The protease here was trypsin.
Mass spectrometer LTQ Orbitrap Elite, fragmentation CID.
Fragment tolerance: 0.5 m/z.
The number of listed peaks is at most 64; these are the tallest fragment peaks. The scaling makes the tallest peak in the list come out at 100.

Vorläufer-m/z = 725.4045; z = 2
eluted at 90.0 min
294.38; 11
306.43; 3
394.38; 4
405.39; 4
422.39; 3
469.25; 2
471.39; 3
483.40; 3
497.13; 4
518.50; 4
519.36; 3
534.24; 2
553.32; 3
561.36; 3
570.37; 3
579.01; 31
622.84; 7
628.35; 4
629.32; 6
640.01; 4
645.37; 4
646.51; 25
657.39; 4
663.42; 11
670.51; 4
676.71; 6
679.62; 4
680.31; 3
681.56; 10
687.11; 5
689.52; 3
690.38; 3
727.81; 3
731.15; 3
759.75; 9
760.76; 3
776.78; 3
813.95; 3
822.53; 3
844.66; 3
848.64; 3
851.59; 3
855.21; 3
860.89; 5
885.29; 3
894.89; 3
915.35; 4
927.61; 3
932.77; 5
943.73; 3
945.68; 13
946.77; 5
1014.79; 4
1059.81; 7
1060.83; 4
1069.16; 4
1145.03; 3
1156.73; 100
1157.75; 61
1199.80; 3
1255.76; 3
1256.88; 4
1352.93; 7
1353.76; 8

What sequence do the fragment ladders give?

The precursor ion at m/z 725.4045 carries charge 2+, so its neutral mass is 1448.794 Da.

Start at 19.018 (water plus a proton) and follow the y series from the C-terminus:
y2 306.43: +287.41 = a mass that would fit M + R, or T + W
y3 405.39: +98.96 = V
y4 518.50: +113.11 = L/I
y5 646.51: +128.01 = K/Q
y6 759.75: +113.24 = L/I
y7 945.68: +185.93 = W
y8 1059.81: +114.13 = N
y9 1156.73: +96.92 = P
y11 1352.93: +196.20 = a mass that would fit P + V
Last y -> MH+ (whole peptide): 96.87 = P

For the b series, read from the N-terminus and start from a proton (1.007):
b 294.38: +293.37 = a mass that would fit H + R
b 932.77: +638.39 = a stretch of undetermined residues

Putting the steps together: P[gap 196.20]PNWL(K/Q)LV[gap 287.41]. This is not a full sequence. Any L could be I.

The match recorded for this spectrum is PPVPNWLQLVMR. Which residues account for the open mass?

Gap 196.20 -> PV (196.121)
Gap 287.41 -> MR (287.142)
The peptide's calculated mass is 1448.796 Da.

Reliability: firm
Peaks accounted for: {"306.43": "y2", "405.39": "y3", "518.50": "y4", "646.51": "y5", "759.75": "y6", "945.68": "y7", "1059.81": "y8", "1156.73": "y9", "579.01": "y9 2+", "1352.93": "y11", "294.38": "b3", "932.77": "b8", "760.76": "y6 isotope", "946.77": "y7 isotope", "1060.83": "y8 isotope", "1157.75": "y9 isotope"}